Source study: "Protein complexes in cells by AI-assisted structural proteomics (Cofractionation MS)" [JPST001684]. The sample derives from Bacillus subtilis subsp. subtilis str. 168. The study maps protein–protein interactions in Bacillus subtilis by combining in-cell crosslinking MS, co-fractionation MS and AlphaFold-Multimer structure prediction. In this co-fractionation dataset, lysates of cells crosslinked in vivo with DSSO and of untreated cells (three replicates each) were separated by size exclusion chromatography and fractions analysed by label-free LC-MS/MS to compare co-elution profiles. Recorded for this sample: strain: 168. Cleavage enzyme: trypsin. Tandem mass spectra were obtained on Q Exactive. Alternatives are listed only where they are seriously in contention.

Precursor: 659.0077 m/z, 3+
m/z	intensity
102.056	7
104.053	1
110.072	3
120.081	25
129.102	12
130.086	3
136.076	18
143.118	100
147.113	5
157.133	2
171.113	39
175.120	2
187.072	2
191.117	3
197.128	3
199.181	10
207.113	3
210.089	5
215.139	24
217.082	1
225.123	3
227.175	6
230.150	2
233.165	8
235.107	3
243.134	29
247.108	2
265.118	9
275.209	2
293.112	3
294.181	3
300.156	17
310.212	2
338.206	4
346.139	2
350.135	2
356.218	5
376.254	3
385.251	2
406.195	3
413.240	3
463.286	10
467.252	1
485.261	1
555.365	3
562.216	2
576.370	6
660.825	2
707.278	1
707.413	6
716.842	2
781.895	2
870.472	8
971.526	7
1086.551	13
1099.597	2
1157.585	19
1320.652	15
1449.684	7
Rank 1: GIELIEYADTYMLSTKK [secure, 99%]
Calculated mass: 1974.0020 Da; Error: -0.4 ppm; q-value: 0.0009; Source protein: Segregation and condensation protein B (scpB, P35155); Location: 57-73; Precursor neutral mass: 1974.001 Da; Residues whose order the peaks leave open: G1-I2
Peaks accounted for: 147.113 y1, 275.209 y2, 376.254 y3, 463.286 y4, 576.370 y5, 707.413 y6, 870.472 y7, 971.526 y8, 1086.551 y9, 1157.585 y10, 1320.652 y11, 660.825 y11^2, 1449.684 y12, 781.895 y13^2, 171.113 b2, 300.156 b3, 413.240 b4, 129.102 y1-H2O, 130.086 y1-NH3, 716.842 y12-NH3^2, 143.118 a2, 187.072 internal-AD, 199.181 internal-LI-CO, 207.113 internal-YA-CO, 215.139 internal-IE-CO, 217.082 internal-DT, 225.123 internal-IE-H2O, 227.175 internal-LI, 230.150 internal-TK, 235.107 internal-YA, 243.134 internal-IE, 247.108 internal-TY-H2O, 265.118 internal-TY, 293.112 internal-EY, 338.206 internal-IEL-H2O, 350.135 internal-YAD, 356.218 internal-IEL, 406.195 internal-IEY, 485.261 internal-ELIE, 102.056 imm E, 104.053 imm M, 136.076 imm Y